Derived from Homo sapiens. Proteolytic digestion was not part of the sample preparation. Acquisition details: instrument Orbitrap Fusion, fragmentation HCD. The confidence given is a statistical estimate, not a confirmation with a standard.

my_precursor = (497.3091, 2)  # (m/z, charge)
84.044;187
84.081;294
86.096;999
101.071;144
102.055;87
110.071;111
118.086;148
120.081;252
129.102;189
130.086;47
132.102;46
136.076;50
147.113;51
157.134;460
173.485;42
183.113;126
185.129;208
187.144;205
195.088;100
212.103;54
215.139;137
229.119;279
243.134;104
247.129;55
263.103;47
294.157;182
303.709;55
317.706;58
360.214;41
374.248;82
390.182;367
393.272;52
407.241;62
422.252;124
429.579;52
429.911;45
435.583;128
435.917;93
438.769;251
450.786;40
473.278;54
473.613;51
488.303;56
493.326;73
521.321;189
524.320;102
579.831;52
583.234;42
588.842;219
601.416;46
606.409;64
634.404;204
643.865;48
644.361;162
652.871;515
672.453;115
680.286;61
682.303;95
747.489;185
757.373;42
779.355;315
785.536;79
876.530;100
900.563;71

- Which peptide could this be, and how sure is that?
  KVGHVILEV, probability 0.99

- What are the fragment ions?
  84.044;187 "imm E-H2O"
84.081;294 "imm K-NH3"
86.096;999 "imm L/I"
101.071;144 "?"
102.055;87 "imm E"
110.071;111 "imm H"
118.086;148 "y1"
120.081;252 "?"
129.102;189 "?"
130.086;47 "?"
132.102;46 "?"
136.076;50 "?"
147.113;51 "?"
157.134;460 "?"
173.485;42 "?"
183.113;126 "?"
185.129;208 "?"
187.144;205 "?"
195.088;100 "?"
212.103;54 "?"
215.139;137 "?"
229.119;279 "y2-H2O"
243.134;104 "?"
247.129;55 "y2"
263.103;47 "?"
294.157;182 "int VGH"
303.709;55 "?"
317.706;58 "b6++"
360.214;41 "y3"
374.248;82 "b7++"
390.182;367 "?"
393.272;52 "?"
407.241;62 "int GHVI"
422.252;124 "b4"
429.579;52 "?"
429.911;45 "?"
435.583;128 "?"
435.917;93 "?"
438.769;251 "b8++"
450.786;40 "?"
473.278;54 "?"
473.613;51 "?"
488.303;56 "parent-H2O++"
493.326;73 "a5"
521.321;189 "b5"
524.320;102 "?"
579.831;52 "?"
583.234;42 "?"
588.842;219 "?"
601.416;46 "?"
606.409;64 "a6"
634.404;204 "b6"
643.865;48 "?"
644.361;162 "?"
652.871;515 "?"
672.453;115 "?"
680.286;61 "?"
682.303;95 "?"
747.489;185 "b7"
757.373;42 "?"
779.355;315 "?"
785.536;79 "?"
876.530;100 "b8"
900.563;71 "?"